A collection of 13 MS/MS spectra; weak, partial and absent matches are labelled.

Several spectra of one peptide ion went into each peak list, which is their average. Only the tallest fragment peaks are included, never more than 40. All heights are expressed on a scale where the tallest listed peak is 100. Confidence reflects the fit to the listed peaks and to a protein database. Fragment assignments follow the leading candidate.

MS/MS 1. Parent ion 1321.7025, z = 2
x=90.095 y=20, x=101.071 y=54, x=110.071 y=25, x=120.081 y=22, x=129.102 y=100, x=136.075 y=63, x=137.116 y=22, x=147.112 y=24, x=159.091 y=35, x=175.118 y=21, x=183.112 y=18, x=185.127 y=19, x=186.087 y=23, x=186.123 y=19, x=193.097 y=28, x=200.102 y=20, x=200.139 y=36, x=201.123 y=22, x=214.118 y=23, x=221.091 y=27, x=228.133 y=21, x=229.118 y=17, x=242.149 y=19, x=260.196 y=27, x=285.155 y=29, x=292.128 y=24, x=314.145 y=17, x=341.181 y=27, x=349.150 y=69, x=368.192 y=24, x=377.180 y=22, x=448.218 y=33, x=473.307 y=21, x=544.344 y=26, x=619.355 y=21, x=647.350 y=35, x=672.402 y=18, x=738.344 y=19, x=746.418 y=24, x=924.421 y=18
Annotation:
m/z 101.07: immonium Q
m/z 129.10: y1-H2O+
m/z 136.08: immonium Y
m/z 147.11: y1+
m/z 159.09: immonium W
m/z 183.11: b2-NH3+
m/z 200.14: b2+
m/z 260.20: y2+
m/z 285.16: int ANV
m/z 314.15: int QAN
m/z 341.18: int PDK
m/z 349.15: int GYQ
m/z 448.22: int GYQV
m/z 473.31: y4+
m/z 544.34: y5+
m/z 619.36: a6+
m/z 647.35: b6+
m/z 672.40: y6+
m/z 738.34: int PDKAYY
m/z 746.42: b7+
Best candidate: AKGYQVVTSPDKAYYWIQANVLK
Conf.: fairly high
Modified residues: none
Intensity explained: 61%
From protein: TraT complement resistance protein (traT, P13979)
Residues whose order the peaks leave open: A1-K2, G3-V6, T8-I17, N20-V21

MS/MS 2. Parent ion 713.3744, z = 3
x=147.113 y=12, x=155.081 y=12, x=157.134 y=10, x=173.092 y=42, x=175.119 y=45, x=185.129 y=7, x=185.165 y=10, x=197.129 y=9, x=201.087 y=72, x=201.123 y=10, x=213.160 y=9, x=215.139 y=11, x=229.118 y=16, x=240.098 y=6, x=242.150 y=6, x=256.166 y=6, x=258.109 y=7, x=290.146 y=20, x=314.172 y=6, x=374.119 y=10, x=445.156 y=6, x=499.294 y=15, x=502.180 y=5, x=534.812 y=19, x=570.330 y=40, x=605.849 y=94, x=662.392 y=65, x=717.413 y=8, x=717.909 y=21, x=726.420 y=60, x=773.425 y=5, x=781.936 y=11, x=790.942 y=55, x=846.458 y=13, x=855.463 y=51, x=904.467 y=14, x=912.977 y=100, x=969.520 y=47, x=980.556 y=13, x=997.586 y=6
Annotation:
m/z 157.13: int LA-CO
m/z 173.09: a2+
m/z 175.12: y1+
m/z 185.13: int LA
m/z 185.17: int VI-CO
m/z 197.13: int PV
m/z 201.09: b2+
m/z 201.12: int ID-CO
m/z 213.16: int VI
m/z 229.12: int ID
m/z 240.10: int EQ-H2O
m/z 242.15: int QL
m/z 256.17: int LAA
m/z 258.11: int EQ
m/z 290.15: y2+
m/z 314.17: b3+
m/z 374.12: int DEE
m/z 499.29: y8++
m/z 502.18: int DEEQ
m/z 534.81: y9++
m/z 570.33: y10++
m/z 605.85: y11++
m/z 662.39: y12++
m/z 717.41: y13-H2O++
m/z 717.91: y13-NH3++
m/z 726.42: y13++
m/z 781.94: y14-H2O++
m/z 790.94: y14++
m/z 846.46: y15-H2O++
m/z 855.46: y15++
m/z 904.47: y16-NH3++
m/z 912.98: y16++
m/z 969.52: y17++
m/z 980.56: y8-NH3+
m/z 997.59: y8+
Best candidate: AEIDEEQLAAAPVIIREDR
Conf.: medium
Also possible: AEIN[Deamidated]EEQLAAAPVIIREDR - very low

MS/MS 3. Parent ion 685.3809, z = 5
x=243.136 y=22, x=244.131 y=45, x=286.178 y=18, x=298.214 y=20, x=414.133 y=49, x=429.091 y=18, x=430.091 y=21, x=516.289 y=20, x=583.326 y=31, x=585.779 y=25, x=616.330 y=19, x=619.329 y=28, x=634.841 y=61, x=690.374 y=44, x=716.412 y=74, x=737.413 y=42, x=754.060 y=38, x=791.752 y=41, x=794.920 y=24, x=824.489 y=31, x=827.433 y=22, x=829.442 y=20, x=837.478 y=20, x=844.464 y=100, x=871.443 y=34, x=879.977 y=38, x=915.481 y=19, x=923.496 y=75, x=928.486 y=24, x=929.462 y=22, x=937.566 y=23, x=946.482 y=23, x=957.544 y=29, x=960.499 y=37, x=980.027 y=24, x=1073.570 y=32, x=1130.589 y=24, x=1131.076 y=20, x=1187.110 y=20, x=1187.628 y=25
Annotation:
m/z 243.14: int EI
m/z 298.21: b3+
m/z 737.41: y12++
m/z 754.06: y20+++
m/z 791.75: y21+++
m/z 794.92: y13++
m/z 824.49: b8+
m/z 829.44: y22+++
m/z 844.46: y14++
m/z 871.44: y15-NH3++
m/z 879.98: y15++
m/z 923.50: y16++
m/z 937.57: b9+
m/z 980.03: y17++
m/z 1073.57: b21-NH3++
m/z 1130.59: y20++
m/z 1131.08: y20++ isotope
m/z 1187.11: y21++
m/z 1187.63: y21++ isotope
Best candidate: ALLVNAEILILDDALSAVDGRTEHQILHNLR
Conf.: fairly high
Modified residues: none
Intensity explained: 50%
From protein: Multidrug resistance-like ATP-binding protein MdlA (mdlA, P77265)
Residues whose order the peaks leave open: A1-L3, V4-I8, D12-A14, G20-R31

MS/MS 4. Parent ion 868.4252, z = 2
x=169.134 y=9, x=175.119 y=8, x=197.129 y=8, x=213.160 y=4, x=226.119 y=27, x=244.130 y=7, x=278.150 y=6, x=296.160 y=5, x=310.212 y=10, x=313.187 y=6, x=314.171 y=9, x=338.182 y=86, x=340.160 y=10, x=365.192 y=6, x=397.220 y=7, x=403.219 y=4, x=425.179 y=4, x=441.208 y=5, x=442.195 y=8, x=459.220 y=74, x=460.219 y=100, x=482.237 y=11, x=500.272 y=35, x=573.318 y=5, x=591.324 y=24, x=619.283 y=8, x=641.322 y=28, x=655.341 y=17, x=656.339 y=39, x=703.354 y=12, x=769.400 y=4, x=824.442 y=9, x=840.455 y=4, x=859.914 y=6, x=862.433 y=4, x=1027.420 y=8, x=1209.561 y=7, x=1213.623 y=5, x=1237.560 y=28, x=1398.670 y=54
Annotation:
m/z 175.12: y1+
m/z 296.16: b3-NH3+
m/z 313.19: b3+
m/z 338.18: y2+
m/z 482.24: y7++
m/z 859.91: prec-NH3++
m/z 1398.67: b12+
Best candidate: ALQLMTDREQPDYR
Conf.: fairly high
Modified residues: none
Intensity explained: 25%
Residues whose order the peaks leave open: A1-Q3, L4-D7, R8-D12

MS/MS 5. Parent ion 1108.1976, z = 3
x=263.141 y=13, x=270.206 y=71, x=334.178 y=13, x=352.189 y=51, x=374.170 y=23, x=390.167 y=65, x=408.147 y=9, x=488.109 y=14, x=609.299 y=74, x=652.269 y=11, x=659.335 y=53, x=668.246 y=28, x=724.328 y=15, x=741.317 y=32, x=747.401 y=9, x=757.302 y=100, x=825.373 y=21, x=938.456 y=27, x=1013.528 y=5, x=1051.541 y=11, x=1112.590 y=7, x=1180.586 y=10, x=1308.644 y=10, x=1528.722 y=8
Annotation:
m/z 609.30: y5+
m/z 724.33: y6+
m/z 825.37: y7+
m/z 938.46: y8+
m/z 1013.53: b12+
m/z 1051.54: y9+
m/z 1112.59: b13+
m/z 1180.59: y10+
m/z 1308.64: y11+
m/z 1528.72: y13+
Best candidate: AIGATGSAVGEVVFN[Deamidated]TSMTGYQEILTDPSYSR
Conf.: fairly high
Modified residues: deamidation on N15
Intensity explained: 28%
From protein: Carbamoyl phosphate synthase small chain (carA, P0A6F1)
Residues whose order the peaks leave open: A1-V12, F14-T19, G20-Y21, P28-R32

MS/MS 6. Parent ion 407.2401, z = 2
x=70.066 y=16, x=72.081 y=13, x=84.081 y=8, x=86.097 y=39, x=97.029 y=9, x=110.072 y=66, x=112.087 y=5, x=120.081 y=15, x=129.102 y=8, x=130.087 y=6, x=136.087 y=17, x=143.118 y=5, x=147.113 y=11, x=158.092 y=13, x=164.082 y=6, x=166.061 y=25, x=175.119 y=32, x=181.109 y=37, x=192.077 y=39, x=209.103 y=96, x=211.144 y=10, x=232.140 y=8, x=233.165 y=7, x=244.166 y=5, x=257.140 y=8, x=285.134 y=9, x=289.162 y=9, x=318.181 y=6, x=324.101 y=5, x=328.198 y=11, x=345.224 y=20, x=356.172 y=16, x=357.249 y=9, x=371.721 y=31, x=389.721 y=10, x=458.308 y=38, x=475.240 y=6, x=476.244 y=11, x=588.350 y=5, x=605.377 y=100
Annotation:
m/z 86.10: immonium L/I
m/z 110.07: immonium H
m/z 112.09: immonium R-NH3
m/z 120.08: immonium F
m/z 158.09: y1-NH3+
m/z 175.12: y1+
m/z 181.11: a2+
m/z 209.10: b2+
m/z 257.14: int HF-CO
m/z 285.13: int HF
m/z 318.18: int FIG
m/z 328.20: y3-NH3+
m/z 345.22: y3+
m/z 356.17: b3+
m/z 371.72: y6++
m/z 458.31: y4+
m/z 588.35: y5-NH3+
m/z 605.38: y5+
Best candidate: AHFIGLR
Conf.: high
Modified residues: none
Intensity explained: 69%
From protein: D-3-phosphoglycerate dehydrogenase (serA, P0A9T0)
Residues whose order the peaks leave open: G5-L6

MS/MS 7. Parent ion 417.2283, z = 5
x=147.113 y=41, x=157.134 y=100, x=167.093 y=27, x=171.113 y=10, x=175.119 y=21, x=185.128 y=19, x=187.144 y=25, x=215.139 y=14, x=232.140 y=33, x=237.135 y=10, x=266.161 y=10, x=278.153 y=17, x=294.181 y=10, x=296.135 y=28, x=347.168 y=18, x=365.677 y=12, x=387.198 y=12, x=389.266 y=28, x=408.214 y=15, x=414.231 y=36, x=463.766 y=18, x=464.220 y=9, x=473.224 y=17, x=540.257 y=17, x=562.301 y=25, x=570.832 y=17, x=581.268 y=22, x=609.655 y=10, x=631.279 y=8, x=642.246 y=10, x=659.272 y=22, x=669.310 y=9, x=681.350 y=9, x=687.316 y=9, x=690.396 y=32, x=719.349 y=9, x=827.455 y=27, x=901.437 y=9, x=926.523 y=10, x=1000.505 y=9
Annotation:
m/z 147.11: y1+
m/z 157.13: a2+
m/z 185.13: b2+
m/z 187.14: int TL-CO
m/z 215.14: int TL
m/z 237.14: int VH
m/z 266.16: int HK
m/z 278.15: y2+
m/z 414.23: y7++
m/z 463.77: y8++
m/z 562.30: y5+
m/z 570.83: y10++
m/z 609.66: y16+++
m/z 690.40: y6+
m/z 827.46: y7+
m/z 926.52: y8+
Best candidate: AIANDRDSVTLVHKGNIMK
Conf.: high
Modified residues: none
Intensity explained: 52%
From protein: Isocitrate dehydrogenase [NADP] (icd, P08200)
Residues whose order the peaks leave open: A1-I2, N4-V9, T10-L11, G15-I17

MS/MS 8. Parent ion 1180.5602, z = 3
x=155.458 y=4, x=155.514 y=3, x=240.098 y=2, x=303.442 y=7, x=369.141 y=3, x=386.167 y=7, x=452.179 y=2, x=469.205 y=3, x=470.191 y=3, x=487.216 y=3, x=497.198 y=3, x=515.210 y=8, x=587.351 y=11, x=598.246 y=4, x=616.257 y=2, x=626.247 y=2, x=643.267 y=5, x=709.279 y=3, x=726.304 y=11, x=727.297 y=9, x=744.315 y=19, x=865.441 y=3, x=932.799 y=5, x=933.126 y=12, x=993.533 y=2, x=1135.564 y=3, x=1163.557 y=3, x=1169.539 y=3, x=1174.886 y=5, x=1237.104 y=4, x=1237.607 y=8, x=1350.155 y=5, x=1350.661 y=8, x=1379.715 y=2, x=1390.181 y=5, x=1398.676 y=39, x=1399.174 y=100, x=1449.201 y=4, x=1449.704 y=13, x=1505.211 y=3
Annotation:
m/z 240.10: b3-H2O+
m/z 369.14: b4-NH3+
m/z 386.17: b4+
m/z 487.22: a5+
m/z 497.20: b5-H2O+
m/z 515.21: b5+
m/z 587.35: y5+
m/z 626.25: b6-NH3+
m/z 643.27: b6+
m/z 726.30: b7-H2O+
m/z 727.30: b7-H2O+ isotope
m/z 744.32: b7+
m/z 865.44: y7+
m/z 993.53: y8+
m/z 1174.89: prec-NH3+++
m/z 1237.10: y23++
m/z 1237.61: y23++ isotope
m/z 1350.16: y25++
m/z 1350.66: y25++ isotope
m/z 1379.72: y12+
m/z 1398.68: y26++
m/z 1399.17: y26++ isotope
m/z 1449.20: y27++
m/z 1449.70: y27++ isotope
Best candidate: AGEQEQTPPEGFESSGSETVLGTEVKYDTPITR
Conf.: fairly high
Modified residues: none
Intensity explained: 81%
Residues whose order the peaks leave open: A1-Q4, P9-E10, G11-L21, G22-V25, Y27-D28, T29-R33

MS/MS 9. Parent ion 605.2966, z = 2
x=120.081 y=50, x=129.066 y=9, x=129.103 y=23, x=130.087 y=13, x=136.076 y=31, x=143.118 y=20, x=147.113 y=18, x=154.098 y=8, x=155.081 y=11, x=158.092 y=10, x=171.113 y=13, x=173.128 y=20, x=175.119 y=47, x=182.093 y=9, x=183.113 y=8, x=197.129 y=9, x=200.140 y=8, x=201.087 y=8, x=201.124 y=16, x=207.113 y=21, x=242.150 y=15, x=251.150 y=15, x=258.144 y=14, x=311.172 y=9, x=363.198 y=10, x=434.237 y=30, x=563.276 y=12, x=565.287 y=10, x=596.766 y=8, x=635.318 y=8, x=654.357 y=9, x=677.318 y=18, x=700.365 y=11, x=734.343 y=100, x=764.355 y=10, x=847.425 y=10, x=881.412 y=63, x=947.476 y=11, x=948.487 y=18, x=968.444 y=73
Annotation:
m/z 120.08: immonium F
m/z 129.07: b2+
m/z 143.12: int GL-CO
m/z 158.09: y1-NH3+
m/z 171.11: int GL
m/z 173.13: int LS-CO
m/z 175.12: y1+
m/z 183.11: int LS-H2O
m/z 201.09: int EA
m/z 201.12: int LS
m/z 242.15: b3+
m/z 258.14: int GLS
m/z 311.17: b4-H2O+
m/z 363.20: y3+
m/z 434.24: y4+
m/z 563.28: y5+
m/z 677.32: y6+
m/z 734.34: y7+
m/z 881.41: y8+
m/z 968.44: y9+
Best candidate: AGLSFGNEASTR
Conf.: high
Modified residues: none
Intensity explained: 67%
From protein: N-succinylarginine dihydrolase (astB, P76216)
Residues whose order the peaks leave open: A1-G2, S10-T11

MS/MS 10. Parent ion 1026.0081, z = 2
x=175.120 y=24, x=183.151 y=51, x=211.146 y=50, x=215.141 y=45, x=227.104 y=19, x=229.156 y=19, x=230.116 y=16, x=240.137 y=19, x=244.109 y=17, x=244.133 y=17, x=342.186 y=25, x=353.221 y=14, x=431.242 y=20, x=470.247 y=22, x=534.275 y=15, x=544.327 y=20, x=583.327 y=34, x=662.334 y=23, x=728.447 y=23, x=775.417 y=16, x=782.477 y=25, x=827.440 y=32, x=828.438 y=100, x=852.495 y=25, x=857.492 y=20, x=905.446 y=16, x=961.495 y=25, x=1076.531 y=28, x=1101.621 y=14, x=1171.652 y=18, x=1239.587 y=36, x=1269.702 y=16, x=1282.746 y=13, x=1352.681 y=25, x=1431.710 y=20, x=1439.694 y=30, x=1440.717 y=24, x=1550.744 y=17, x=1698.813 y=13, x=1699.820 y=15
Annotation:
m/z 240.14: b3+
m/z 342.19: int PLM
m/z 353.22: b4+
m/z 470.25: int PLMQ
m/z 534.28: y4+
m/z 662.33: y5+
m/z 775.42: y6+
m/z 961.50: y7+
m/z 1076.53: y8+
m/z 1239.59: y9+
m/z 1352.68: y10+
m/z 1439.69: y11+
m/z 1440.72: y11+ isotope
m/z 1550.74: y12-NH3+
m/z 1698.81: y13+
m/z 1699.82: y13+ isotope
Best candidate: AAPLMQSLYDWIQQQMK
Conf.: high
Modified residues: none
Intensity explained: 35%
Residues whose order the peaks leave open: A1-P3, M5-Q6, Q14-K17

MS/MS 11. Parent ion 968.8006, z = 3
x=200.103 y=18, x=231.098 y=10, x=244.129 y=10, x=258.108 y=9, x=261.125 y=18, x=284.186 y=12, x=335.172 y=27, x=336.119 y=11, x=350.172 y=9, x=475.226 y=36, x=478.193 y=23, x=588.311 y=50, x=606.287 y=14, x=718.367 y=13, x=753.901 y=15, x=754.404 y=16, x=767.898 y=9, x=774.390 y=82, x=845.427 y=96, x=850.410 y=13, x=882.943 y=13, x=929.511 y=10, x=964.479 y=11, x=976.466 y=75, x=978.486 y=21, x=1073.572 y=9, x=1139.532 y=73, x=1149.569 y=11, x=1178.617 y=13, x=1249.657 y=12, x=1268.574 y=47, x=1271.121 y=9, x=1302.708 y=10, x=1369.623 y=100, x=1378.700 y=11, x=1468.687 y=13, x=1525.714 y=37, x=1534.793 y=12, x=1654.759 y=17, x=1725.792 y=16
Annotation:
m/z 200.10: b3+
m/z 478.19: b5+
m/z 606.29: b6+
m/z 718.37: b14++
m/z 767.90: b15++
m/z 850.41: b8+
m/z 882.94: b17++
m/z 964.48: b18++
m/z 1178.62: b11+
m/z 1249.66: b12+
m/z 1378.70: b13+
m/z 1534.79: b15+
Best candidate: AAGYDKPFKTVAEGVTEYMAWLN[Deamidated]RDA
Conf.: medium
Also possible: AAGYDKPFKTVAEGVTEYMAWLNR[Deamidated]DA - very low
The site of the modification is ambiguous.
From protein: ADP-L-glycero-D-manno-heptose-6-epimerase (hldD, P67910)

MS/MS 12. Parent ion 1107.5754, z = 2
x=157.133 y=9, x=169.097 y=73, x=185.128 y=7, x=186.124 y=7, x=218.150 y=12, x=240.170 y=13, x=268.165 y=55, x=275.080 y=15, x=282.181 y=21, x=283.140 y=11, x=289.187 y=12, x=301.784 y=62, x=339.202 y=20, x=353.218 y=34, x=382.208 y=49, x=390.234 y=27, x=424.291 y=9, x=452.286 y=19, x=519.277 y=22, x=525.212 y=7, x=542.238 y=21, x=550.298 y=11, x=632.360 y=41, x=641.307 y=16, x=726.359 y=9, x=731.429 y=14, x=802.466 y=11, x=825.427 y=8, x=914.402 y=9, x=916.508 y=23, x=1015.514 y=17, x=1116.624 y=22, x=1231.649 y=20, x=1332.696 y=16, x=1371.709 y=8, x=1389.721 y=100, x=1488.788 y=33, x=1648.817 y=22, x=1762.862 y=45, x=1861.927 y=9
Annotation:
m/z 157.13: a2+
m/z 169.10: int PA
m/z 185.13: b2+
m/z 218.15: y2+
m/z 268.17: int PAV
m/z 275.08: int NC[Carbamidomethyl]
m/z 282.18: b3+
m/z 289.19: y3+
m/z 353.22: b4+
m/z 382.21: int PAVN
m/z 390.23: y4+
m/z 424.29: a5+
m/z 452.29: b5+
m/z 519.28: y5+
m/z 542.24: int PAVNC[Carbamidomethyl]
m/z 550.30: y11-NH3++
m/z 632.36: y6+
m/z 641.31: int PAVNC[Carbamidomethyl]V
m/z 726.36: b7+
m/z 731.43: y7+
m/z 802.47: y8+
m/z 825.43: b8+
m/z 916.51: y9+
m/z 1015.51: y20++
m/z 1116.62: y11+
m/z 1231.65: y12+
m/z 1332.70: y13+
m/z 1371.71: y14-H2O+
m/z 1389.72: y14+
m/z 1488.79: y15+
m/z 1648.82: y16+
m/z 1762.86: y17+
m/z 1861.93: y18+
Best candidate: ALPAVNC[Carbamidomethyl]VGTDSINAVLETAAK
Conf.: high
Modified residues: carbamidomethylation on C7
Intensity explained: 86%
From protein: Fructose-bisphosphate aldolase class 2 (fbaA, P0AB71)
Residues whose order the peaks leave open: A1-L2, S12-I13, A21-K22

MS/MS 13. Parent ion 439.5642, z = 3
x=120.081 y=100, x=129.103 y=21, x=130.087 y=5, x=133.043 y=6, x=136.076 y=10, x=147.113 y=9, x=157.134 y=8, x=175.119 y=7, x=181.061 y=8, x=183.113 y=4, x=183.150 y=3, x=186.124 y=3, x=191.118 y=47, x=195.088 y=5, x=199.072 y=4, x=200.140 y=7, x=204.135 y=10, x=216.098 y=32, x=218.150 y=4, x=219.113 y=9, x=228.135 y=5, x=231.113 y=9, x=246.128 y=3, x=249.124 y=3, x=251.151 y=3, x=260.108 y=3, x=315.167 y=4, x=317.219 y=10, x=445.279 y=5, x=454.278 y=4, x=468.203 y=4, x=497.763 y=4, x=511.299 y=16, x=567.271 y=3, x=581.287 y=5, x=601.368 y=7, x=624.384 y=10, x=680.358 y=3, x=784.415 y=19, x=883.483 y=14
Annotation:
m/z 120.08: immonium F
m/z 129.10: y1-H2O+
m/z 130.09: y1-NH3+
m/z 133.04: immonium C(cam)
m/z 147.11: y1+
m/z 186.12: y2-H2O+
m/z 191.12: a2+
m/z 195.09: int GH
m/z 200.14: int QV-CO
m/z 204.14: y2+
m/z 216.10: int SQ
m/z 219.11: b2+
m/z 228.14: int QV
m/z 251.15: int HL
m/z 260.11: int VC[Carbamidomethyl]
m/z 315.17: int SQV
m/z 317.22: y3+
m/z 454.28: y4+
m/z 468.20: int C[Carbamidomethyl]IGH
m/z 497.76: y9-NH3++
m/z 511.30: y5+
m/z 624.38: y6+
m/z 784.42: y7+
m/z 883.48: y8+
Best candidate: AFSQVC[Carbamidomethyl]IGHLGK
Conf.: high
Modified residues: carbamidomethylation on C6
Intensity explained: 80%
Residues whose order the peaks leave open: A1-F2, S3-Q4

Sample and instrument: The sample was prepared from Escherichia coli. Fragmentation used: HCD.